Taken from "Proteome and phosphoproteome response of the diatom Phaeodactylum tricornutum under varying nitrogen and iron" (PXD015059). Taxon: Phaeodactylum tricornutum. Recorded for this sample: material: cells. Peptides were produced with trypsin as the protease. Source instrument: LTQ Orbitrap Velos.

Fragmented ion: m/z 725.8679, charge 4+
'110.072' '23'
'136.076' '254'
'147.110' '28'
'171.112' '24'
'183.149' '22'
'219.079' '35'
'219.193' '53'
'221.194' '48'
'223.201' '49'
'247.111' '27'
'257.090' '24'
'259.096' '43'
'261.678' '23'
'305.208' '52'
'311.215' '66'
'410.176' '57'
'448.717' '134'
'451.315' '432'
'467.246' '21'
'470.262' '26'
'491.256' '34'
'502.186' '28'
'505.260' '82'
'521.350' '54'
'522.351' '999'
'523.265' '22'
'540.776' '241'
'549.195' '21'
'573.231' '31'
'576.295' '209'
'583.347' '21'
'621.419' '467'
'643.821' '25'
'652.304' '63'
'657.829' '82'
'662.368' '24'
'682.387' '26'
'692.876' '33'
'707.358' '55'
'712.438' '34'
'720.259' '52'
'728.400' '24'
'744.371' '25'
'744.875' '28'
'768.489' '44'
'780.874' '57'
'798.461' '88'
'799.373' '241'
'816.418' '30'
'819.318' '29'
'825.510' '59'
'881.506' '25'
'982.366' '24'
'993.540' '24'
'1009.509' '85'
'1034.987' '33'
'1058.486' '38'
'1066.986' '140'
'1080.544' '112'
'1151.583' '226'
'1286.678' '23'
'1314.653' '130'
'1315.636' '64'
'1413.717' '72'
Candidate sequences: {"NTGHLEFPLAAYVM[+15.9949]AGSADNGFVAK[+304.2054]": "99%"}
PTMs: oxidation on M14 and an iTRAQ 8-plex tag on K25
Calculated mass: 2899.4481 Da
Protein: Uncharacterized protein (PTTT1_LOCUS37588, A0A8J9X4X0)
Location: 116-140
Protein's organism: Phaeodactylum tricornutum
Observed mass: 2899.442 Da
Order not shown by the fragments: N1-H4, A15-N20
What each peak is:
| m/z | ion |
|---|---|
| 110.07 | Imm-H |
| 136.08 | Imm-Y |
| 171.11 | internal VA |
| 219.08 | internal M[+15.9949]A |
| 247.11 | internal VM[+15.9949] |
| 261.68 | y2²⁺ |
| 311.22 | y3²⁺ |
| 410.18 | b4 |
| 448.72 | b8²⁺ |
| 451.32 | y1 |
| 505.26 | b9²⁺ |
| 522.35 | y2 |
| 523.27 | b5 |
| 540.78 | b10²⁺ |
| 576.30 | b11²⁺ |
| 621.42 | y3 |
| 652.30 | b6 |
| 657.83 | b12²⁺ |
| 707.36 | b13²⁺ |
| 744.37 | y12²⁺ |
| 744.88 | y12²⁺ isotope |
| 768.49 | y4 |
| 780.87 | b14²⁺ |
| 799.37 | b7 |
| 825.51 | y5 |
| 1009.51 | b9 |
| 1058.49 | b21-NH3²⁺ |
| 1066.99 | b21²⁺ |
| 1080.54 | b10 |
| 1151.58 | b11 |
| 1314.65 | b12 |
| 1413.72 | b13 |